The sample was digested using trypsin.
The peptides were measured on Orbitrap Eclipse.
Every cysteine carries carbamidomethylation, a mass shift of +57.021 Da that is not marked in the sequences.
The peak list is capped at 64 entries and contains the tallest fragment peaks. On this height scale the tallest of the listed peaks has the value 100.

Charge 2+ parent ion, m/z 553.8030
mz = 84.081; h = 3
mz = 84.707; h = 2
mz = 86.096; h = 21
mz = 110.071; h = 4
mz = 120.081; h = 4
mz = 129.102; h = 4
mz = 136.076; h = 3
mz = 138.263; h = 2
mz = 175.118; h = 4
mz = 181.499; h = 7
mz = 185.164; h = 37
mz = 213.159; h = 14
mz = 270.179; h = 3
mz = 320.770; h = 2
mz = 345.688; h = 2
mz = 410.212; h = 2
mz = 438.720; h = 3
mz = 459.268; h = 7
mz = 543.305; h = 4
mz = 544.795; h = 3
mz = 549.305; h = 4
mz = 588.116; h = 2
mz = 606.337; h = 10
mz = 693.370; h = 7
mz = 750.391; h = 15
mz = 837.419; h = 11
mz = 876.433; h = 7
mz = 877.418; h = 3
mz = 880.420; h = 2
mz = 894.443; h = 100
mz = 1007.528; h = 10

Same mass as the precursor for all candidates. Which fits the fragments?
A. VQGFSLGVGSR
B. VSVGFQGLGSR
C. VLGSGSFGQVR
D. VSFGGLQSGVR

C fits best. The matched b and y ions number 2 for A, 2 for B, 10 for C and 2 for D.

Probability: 99%
Identified fragments: 175.12 (y1 +R); 459.27 (y4 +GQV); 606.34 (y5 +F); 693.37 (y6 +S); 750.39 (y7 +G); 837.42 (y8 +S); 894.44 (y9 +G); 1007.53 (y10 +L); 213.16 (b2 +VL); 270.18 (b3 +G); 410.21 (y8-H2O++); 876.43 (y9-H2O); 877.42 (y9-NH3); 438.72 (y9-H2O++); 185.16 (a2); 544.80 (precursor-H2O++); 86.10 (immonium L/I); 120.08 (immonium F)